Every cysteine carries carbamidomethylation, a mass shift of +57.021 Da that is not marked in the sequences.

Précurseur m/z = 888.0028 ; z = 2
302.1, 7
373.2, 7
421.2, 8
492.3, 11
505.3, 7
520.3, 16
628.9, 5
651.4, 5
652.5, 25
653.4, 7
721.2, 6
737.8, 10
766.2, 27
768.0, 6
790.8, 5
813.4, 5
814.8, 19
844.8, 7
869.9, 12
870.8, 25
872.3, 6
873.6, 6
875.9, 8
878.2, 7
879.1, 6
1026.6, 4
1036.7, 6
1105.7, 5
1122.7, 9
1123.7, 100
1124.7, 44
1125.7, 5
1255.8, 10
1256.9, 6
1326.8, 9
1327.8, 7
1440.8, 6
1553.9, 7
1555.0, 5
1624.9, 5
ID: FPGFAK[+4.0251]PGTEQYLLAK[+4.0251]
Probability: 0.99
Also possible: nothing close
Modified residues: a SILAC label on K6 and a SILAC label on K16 | Chemical formula: C85H119[2H]8N19O22 | Monoisotopic mass: 1773.9905 Da | Error: +0.3 ppm | Matched intensity: 70% | Cleavages seen: 11 of 15 | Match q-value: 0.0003 | Protein's organism: Homo sapiens | Neutral mass: 1773.991 Da | Residues the ladder does not order: G8-E10, Q11-L13
Matched peaks: b(3) (302.1), a(4) (421.2), a(5) (492.3), b(5) (520.3), b(6) (652.5), b(6) isotope (653.4), y(13)^2 (737.8), y(14)^2 (766.2), y(15)^2 (814.8), y(9) (1026.6), b(10) (1036.7), y(10)-H2O (1105.7), y(10) (1123.7), y(10) isotope (1124.7), y(11) (1255.8), y(11) isotope (1256.9), y(12) (1326.8), b(13) (1440.8), b(14) (1553.9), b(14) isotope (1555.0), b(15) (1624.9)

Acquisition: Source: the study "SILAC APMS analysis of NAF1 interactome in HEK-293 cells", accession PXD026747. Taxon: Homo sapiens. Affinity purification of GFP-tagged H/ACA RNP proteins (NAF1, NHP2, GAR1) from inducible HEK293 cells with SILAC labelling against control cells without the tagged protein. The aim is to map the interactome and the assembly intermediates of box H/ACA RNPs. Sample details: strain: Flp-In T-REx 293; material: cells; time: 3 h induction. Enzymatic digestion was performed using trypsin. Which instrument? LTQ Orbitrap Elite. The fragment scans are low resolution (about ±0.5 m/z).